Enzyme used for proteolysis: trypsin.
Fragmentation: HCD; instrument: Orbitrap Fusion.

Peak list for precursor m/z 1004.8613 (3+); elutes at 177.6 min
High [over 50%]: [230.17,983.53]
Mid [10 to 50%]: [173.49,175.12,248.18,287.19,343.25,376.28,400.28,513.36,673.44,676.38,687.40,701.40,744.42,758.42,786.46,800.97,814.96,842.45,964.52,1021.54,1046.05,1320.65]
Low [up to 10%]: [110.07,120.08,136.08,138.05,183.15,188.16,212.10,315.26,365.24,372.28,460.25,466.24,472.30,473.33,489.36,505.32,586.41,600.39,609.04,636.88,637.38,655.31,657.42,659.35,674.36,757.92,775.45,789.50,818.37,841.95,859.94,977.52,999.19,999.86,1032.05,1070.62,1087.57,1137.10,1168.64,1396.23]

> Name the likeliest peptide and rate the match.
[+229.1629]-GLLSGEEK[+229.1629]ENLPSDYM[+15.9949]VPIFSGR
Assignment confidence: 0.99

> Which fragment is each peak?
F immonium 120.08; Y immonium 136.08; y1 175.12; cleaved tag 230.17; b1 287.19; a2 372.28; b2 400.28; y4 466.24; b3 513.36; b4 600.39; b8^2 636.88; b8^2 isotope 637.38; b5 657.42; y6-NH3 659.35; y6 676.38; b9^2 701.40; b10^2 758.42; y7 775.45; b6 786.46; b11^2 814.96; b14^2 964.52; precursor-CH4SO^3 983.53; precursor-NH3^3 999.19; y9-CH4SO 1021.54; b15^2 1046.05; y12-CH4SO 1320.65